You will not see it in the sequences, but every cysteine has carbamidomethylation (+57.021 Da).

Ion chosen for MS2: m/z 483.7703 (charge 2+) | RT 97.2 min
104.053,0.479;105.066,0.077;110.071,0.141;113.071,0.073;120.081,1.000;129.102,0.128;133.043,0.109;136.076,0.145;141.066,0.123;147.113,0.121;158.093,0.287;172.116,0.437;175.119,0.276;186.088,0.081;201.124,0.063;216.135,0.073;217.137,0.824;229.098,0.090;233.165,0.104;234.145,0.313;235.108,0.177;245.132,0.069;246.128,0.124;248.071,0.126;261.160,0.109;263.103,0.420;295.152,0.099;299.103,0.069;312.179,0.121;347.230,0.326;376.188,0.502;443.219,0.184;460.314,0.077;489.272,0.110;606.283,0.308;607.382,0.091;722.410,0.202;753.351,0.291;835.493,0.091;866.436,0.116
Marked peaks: 147.113 -> y1 | 234.145 -> y2 | 347.230 -> y3 | 460.314 -> y4 | 607.382 -> y5 | 722.410 -> y6 | 835.493 -> y7 | 245.132 -> b2 | 129.102 -> y1-H2O | 216.135 -> y2-H2O | 217.137 -> a2 | 201.124 -> internal LS | 233.165 -> internal FI-CO | 235.108 -> internal DF-CO | 261.160 -> internal FI | 263.103 -> internal DF | 376.188 -> internal LDF | 489.272 -> internal LDFI | 104.053 -> immonium M | 120.081 -> immonium F
Rank 1: MLDFILSK [99%]
Modified residues: none
Calculated monoisotopic mass: 965.5256 Da
Intensity explained: 62%
Bond coverage: 7 of 7
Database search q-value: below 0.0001
Source protein: tRNA-specific 2-thiouridylase MnmA 1 (mnmA1, Q8R5X3)
Protein positions: 118-125
Species: Fusobacterium nucleatum
Neutral mass: 965.526 Da
Residues the ladder does not order: none
Probable second peptide in the scan: NAFSCLFYMHR [z=3] - 175.119 -> y1 | 186.088 -> b2 | 312.179 -> y2 | 443.219 -> y3 | 606.283 -> y4 | 753.351 -> y5 | 866.436 -> y6

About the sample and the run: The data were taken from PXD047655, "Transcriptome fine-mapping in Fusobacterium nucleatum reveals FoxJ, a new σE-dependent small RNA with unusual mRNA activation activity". Taxonomy: Fusobacterium nucleatum subsp. nucleatum ATCC 23726. Sample details: strain: ATCC 23726; material: cells; genome: NZ_CP028109.1. Cleavage enzyme: trypsin. Fragmentation by HCD; spectra measured on Orbitrap Fusion.